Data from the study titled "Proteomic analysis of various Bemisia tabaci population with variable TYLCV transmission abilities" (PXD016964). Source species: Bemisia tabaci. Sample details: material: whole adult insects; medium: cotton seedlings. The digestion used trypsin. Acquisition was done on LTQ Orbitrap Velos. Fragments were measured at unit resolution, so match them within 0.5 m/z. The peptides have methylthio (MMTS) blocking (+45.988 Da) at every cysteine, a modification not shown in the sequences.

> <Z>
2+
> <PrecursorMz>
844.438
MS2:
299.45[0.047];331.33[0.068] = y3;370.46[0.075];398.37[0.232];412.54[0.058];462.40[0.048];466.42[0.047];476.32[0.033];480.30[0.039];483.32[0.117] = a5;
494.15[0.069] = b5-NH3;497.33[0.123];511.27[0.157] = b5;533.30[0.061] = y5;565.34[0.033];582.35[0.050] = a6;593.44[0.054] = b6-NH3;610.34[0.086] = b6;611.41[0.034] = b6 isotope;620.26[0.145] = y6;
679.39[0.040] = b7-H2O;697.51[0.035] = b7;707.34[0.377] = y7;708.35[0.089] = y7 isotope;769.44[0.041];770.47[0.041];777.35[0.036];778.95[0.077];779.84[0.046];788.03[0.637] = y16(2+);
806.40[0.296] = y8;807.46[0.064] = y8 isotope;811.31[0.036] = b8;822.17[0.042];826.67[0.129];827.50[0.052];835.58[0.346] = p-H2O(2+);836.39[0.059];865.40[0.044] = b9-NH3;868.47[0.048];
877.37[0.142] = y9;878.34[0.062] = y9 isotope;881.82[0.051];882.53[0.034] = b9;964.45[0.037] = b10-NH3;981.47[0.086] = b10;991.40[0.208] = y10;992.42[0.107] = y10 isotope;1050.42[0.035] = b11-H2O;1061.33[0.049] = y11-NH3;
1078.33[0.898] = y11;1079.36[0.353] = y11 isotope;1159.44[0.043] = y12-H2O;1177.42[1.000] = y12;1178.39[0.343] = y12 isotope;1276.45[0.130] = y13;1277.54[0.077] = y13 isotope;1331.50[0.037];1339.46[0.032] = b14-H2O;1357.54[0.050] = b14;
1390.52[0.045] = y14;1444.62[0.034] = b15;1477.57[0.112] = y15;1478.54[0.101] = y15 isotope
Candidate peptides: {"IPSNVVSNAVSSAMSPK": "99%"}
Modified residues: none
Chemical formula: C71H122N20O25S
Monoisotopic mass: 1686.8611 Da
Intensity explained: 83%
Bond coverage: 14 of 16
Protein's organism: Bemisia tabaci
Measured neutral mass: 1686.861 Da
Order taken from the database: A13-M14, P16-K17